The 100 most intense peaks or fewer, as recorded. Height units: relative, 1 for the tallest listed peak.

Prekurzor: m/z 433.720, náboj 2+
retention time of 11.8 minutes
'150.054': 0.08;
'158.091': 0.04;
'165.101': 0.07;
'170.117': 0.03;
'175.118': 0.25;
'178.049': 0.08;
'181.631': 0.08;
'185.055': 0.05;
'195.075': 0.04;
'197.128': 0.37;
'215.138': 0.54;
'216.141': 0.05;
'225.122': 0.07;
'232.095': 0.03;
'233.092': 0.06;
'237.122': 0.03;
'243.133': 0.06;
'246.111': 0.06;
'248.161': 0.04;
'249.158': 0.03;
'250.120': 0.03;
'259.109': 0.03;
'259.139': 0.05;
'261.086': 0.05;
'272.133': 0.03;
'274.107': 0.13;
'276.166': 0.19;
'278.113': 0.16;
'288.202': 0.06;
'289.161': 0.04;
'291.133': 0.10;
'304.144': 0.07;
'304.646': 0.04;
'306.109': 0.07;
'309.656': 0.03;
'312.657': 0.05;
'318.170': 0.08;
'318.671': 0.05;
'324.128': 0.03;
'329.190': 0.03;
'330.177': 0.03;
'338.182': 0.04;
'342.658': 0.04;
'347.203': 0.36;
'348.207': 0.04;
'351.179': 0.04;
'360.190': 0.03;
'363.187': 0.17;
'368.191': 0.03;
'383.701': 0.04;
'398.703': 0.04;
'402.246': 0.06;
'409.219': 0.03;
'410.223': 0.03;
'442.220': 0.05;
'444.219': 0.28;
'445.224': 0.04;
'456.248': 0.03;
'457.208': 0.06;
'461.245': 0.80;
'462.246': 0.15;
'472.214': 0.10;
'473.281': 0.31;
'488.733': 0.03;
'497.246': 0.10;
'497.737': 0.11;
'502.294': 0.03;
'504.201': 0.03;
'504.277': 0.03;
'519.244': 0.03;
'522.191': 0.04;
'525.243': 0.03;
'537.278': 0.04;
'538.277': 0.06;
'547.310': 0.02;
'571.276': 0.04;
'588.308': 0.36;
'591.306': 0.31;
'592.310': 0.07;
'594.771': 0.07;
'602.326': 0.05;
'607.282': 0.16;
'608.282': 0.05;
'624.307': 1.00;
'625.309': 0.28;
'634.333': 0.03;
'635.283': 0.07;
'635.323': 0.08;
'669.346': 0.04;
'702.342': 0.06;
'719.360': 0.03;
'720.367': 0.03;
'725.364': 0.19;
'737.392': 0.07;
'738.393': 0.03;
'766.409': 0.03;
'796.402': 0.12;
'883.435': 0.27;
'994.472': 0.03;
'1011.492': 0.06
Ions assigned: y1-NH3 at 158.091, y1 at 175.118, a2 at 215.138, a2 13C at 216.141, b2-H2O at 225.122, b2 at 243.133, y2-NH3 at 259.139, y2 at 276.166, internal YN at 278.113, y5-NH3^2 at 304.144, y5-NH3^2 13C at 304.646, y5^2 at 312.657, y3-H2O at 329.190, y3-NH3 at 330.177, y3 at 347.203, y3 13C at 348.207, y6-H2O^2 at 360.190, y4-NH3 at 444.219, y4-NH3 13C at 445.224, y4 at 461.245, y4 13C at 462.246, y5-NH3 at 607.282, y5-NH3 13C at 608.282, y5 at 624.307, y5 13C at 625.309, y6 at 737.392, y6 13C at 738.393
Top hit: ELYNATR - 0.99
Modified residues: none
Share of listed intensity explained: 48%
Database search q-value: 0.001
From protein: Non-histone chromosomal protein 6B (NHP6B, P11633)
Protein's organism: Saccharomyces cerevisiae

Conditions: Taxon: Saccharomyces cerevisiae. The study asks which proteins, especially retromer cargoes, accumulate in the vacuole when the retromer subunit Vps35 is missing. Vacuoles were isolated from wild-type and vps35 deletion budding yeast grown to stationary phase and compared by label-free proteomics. Sample conditions: strain: BY4741; material: isolated vacuoles; genotype: vps35 deletion; time: stationary phase. Protein cleavage by trypsin. Note that the data were acquired on Orbitrap Eclipse with HCD fragmentation.